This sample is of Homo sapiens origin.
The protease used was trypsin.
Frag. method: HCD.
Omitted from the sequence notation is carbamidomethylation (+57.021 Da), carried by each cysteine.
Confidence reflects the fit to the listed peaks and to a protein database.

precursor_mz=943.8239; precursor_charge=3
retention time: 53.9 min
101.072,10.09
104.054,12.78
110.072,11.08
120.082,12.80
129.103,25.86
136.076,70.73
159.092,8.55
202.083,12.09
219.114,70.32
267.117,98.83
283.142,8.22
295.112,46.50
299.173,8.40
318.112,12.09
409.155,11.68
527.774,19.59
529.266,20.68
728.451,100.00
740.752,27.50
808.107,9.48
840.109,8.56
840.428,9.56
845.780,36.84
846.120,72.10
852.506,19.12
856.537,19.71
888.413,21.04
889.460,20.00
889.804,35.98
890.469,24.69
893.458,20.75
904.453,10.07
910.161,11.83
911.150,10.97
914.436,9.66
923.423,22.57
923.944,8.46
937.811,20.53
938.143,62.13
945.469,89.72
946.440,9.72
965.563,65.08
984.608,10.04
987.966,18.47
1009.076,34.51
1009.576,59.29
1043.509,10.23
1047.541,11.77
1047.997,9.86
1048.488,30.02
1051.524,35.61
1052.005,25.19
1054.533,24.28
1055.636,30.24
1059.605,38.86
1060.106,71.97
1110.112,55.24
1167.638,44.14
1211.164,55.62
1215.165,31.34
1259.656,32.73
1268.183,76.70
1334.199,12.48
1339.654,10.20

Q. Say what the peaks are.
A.
m/z 101.072: imm Q
m/z 104.054: imm M
m/z 110.072: imm H
m/z 120.082: imm F
m/z 136.076: imm Y
m/z 202.083: int. NS
m/z 267.117: a2
m/z 295.112: b2
m/z 409.155: b3
m/z 728.451: y6
m/z 845.780: y22+++
m/z 846.120: y22+++ M+1
m/z 852.506: y14++
m/z 856.537: y7
m/z 914.436: b16-H2O++
m/z 923.423: b16++
m/z 937.811: precursor-H2O+++
m/z 938.143: precursor-NH3+++
m/z 965.563: y16++
m/z 984.608: y8
m/z 1009.076: y17++
m/z 1009.576: y17++ M+1
m/z 1055.636: y9
m/z 1059.605: y18++
m/z 1060.106: y18++ M+1
m/z 1110.112: y19++
m/z 1167.638: y20++
m/z 1211.164: y21++
m/z 1259.656: y22-NH3++
m/z 1268.183: y22++

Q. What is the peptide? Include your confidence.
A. YMNSDTTSPELREHLAQKPVFLPR
Match confidence: near certain
Competing matches: none found